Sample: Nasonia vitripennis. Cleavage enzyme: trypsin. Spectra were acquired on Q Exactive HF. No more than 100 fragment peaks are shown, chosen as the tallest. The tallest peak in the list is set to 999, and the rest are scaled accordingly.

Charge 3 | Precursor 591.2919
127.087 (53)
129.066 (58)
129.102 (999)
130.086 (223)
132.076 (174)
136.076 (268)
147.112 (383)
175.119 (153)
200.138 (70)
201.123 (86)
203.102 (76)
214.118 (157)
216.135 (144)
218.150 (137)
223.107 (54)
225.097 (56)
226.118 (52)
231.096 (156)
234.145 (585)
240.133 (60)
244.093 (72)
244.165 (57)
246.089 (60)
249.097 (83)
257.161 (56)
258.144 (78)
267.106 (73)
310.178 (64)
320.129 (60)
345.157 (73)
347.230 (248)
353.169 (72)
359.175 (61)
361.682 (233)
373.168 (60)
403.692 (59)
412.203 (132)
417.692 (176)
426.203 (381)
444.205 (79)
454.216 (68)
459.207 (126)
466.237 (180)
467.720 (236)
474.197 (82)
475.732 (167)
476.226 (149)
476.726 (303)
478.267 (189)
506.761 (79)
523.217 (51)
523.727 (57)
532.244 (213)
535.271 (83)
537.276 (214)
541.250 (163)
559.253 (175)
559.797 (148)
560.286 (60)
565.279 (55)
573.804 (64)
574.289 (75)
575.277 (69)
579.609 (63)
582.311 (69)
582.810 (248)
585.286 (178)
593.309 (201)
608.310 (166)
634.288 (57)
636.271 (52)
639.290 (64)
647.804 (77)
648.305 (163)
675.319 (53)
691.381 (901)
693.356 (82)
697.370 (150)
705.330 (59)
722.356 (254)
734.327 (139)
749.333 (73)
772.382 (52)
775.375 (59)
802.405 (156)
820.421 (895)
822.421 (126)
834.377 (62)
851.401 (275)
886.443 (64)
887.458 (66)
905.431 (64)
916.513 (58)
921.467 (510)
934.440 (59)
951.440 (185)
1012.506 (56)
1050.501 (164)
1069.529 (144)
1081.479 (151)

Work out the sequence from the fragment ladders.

For precursor m/z 591.2919 and charge 3+: neutral mass 1770.854 Da.

We read the y series from the C-terminus, starting from water plus a proton (19.018):
y1 147.112: +128.094 = K
y2 234.145: +87.033 = S
y3 347.230: +113.085 = L/I
y4 478.267: +131.037 = M
y6 691.381: +213.114 = maybe G + R, or N + V; order not shown
y7 820.421: +129.040 = E
y8 921.467: +101.046 = T
y9 1050.501: +129.034 = E
Final y -> MH+: 721.36 = a gap, not read here

With a proton (1.007) as the starting point, the b ladder from the N-terminus reads:
b2 200.138: +199.131 = maybe A + K; order not shown
b4 466.237: +266.099 = maybe E + H; order not shown
b5 537.276: +71.039 = A
b6 608.310: +71.034 = A
b7 722.356: +114.046 = N
b8 851.401: +129.045 = E
b10 1081.479: +230.078 = maybe E + T; order not shown

The steps fix (199.131 Da)(266.099 Da)AANETE(213.114 Da)MLSK, where a mass stands for residues that they leave open. Mass does not tell L from I, so L stands for either.

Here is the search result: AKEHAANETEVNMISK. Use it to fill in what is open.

AK weighs 199.132, for the gap of 199.131.
EH weighs 266.102, for the gap of 266.099.
VN weighs 213.111, for the gap of 213.114.
Calculated mass 1770.857 Da; observed 1770.854 Da.

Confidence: 99%
Fragment matches: 147.11 y(1), 234.15 y(2), 347.23 y(3), 478.27 y(4), 691.38 y(6), 820.42 y(7), 921.47 y(8), 1050.50 y(9), 200.14 b(2), 466.24 b(4), 537.28 b(5), 608.31 b(6), 722.36 b(7), 361.68 b(7)(2+), 851.40 b(8), 426.20 b(8)(2+), 476.73 b(9)(2+), 1081.48 b(10), 541.25 b(10)(2+), 647.80 b(12)(2+), 129.10 y(1)-H2O, 130.09 y(1)-NH3, 216.14 y(2)-H2O, 575.28 y(5)-NH3, 802.41 y(7)-H2O, 705.33 b(7)-NH3, 353.17 b(7)-NH3(2+), 834.38 b(8)-NH3, 417.69 b(8)-NH3(2+), 934.44 b(9)-H2O, 467.72 b(9)-H2O(2+), 532.24 b(10)-H2O(2+), 639.29 b(12)-NH3(2+), 585.29 precursor-H2O(3+), 201.12 int(IS), 203.10 int(ET-CO), 214.12 int(VN), 231.10 int(ET), 240.13 int(KE-H2O), 244.09 int(NE), 246.09 int(NM), 249.10 int(EH-H2O), 258.14 int(KE), 267.11 int(EH), 345.16 int(VNM), 359.18 int(NMI), 444.21 int(TEVN), 459.21 int(ETEV), 474.20 int(EVNM)